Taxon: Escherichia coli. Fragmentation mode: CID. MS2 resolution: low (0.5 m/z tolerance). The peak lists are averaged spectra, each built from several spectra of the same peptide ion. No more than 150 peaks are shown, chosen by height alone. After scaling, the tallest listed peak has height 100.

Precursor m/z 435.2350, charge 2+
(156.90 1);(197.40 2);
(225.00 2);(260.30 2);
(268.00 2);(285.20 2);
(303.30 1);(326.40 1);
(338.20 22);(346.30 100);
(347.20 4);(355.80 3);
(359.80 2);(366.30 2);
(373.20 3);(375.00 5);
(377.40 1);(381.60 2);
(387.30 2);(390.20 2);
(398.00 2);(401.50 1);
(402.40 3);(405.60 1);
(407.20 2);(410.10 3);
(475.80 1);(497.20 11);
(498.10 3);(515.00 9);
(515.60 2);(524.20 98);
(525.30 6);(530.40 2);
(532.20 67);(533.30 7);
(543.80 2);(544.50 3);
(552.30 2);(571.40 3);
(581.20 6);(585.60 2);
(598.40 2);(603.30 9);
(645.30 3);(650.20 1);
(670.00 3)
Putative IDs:
  Q(-17.03)LLWGNR [fairly confident, 85%]
Mods: cyclisation to pyroglutamate on Q1 | Chemical formula: C40H60N12O10 | Calculated monoisotopic mass: 868.4555 Da | Cleavages seen: 4 of 6 | Protein: 5-oxoprolinase subunit C (pxpC, P75745) | Protein positions: 167-173 | Species: Escherichia coli | Order not fixed by the main ion series: Q1-L2, N6-R7
Marked peaks: 346.30 is y3 +GNR, 532.20 is y4 +W, 645.30 is y5 +L, 225.00 is b2 +Q(-17.03)L, 338.20 is b3 +L, 524.20 is b4 +W, 581.20 is b5 +G, 525.30 is b4 M+1, 533.30 is y4 M+1